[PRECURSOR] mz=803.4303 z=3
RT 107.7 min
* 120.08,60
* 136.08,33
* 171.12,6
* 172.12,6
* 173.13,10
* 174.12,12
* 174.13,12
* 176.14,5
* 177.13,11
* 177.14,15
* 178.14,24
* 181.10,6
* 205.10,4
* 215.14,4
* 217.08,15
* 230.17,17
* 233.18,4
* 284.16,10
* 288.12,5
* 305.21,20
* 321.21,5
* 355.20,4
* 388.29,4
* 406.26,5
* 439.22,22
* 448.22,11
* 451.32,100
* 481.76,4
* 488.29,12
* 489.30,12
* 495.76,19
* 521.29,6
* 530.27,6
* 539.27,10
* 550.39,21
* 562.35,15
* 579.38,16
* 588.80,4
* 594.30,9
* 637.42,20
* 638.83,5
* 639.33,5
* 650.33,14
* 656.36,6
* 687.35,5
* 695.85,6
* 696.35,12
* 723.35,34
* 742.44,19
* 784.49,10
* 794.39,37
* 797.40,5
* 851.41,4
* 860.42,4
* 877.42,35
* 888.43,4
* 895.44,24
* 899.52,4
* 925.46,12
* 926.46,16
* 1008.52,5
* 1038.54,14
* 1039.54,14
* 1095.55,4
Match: (tmtpro)-DSSEATLSEALTDFSVK(tmtpro)
Match probability: 99%
Modified residues: a TMTpro tag on the N-terminus and a TMTpro tag on K17
Error: +3.1 ppm
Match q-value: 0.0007
From protein: Plasma protease C1 inhibitor (Serping1, Q6P734)
Location: 141-157
Explained peaks: [(451.32, "y1"), (120.08, "immonium F"), (794.39, "b5"), (877.42, "b6-H2O"), (723.35, "b4"), (895.44, "b6"), (550.39, "y2"), (305.21, "whole tag"), (637.42, "y3"), (217.08, "int(SE)"), (784.49, "y4"), (594.30, "b3"), (288.12, "int(SEA)"), (1008.52, "b7"), (899.52, "y5"), (215.14, "int(TL)"), (1095.55, "b8")]

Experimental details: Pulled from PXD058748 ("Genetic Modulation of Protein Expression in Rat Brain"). Sample source (organism): Rattus norvegicus. Conditions of this sample: material: whole brain. Cleavage enzyme: trypsin. Spectra were recorded on Orbitrap Fusion using HCD fragmentation.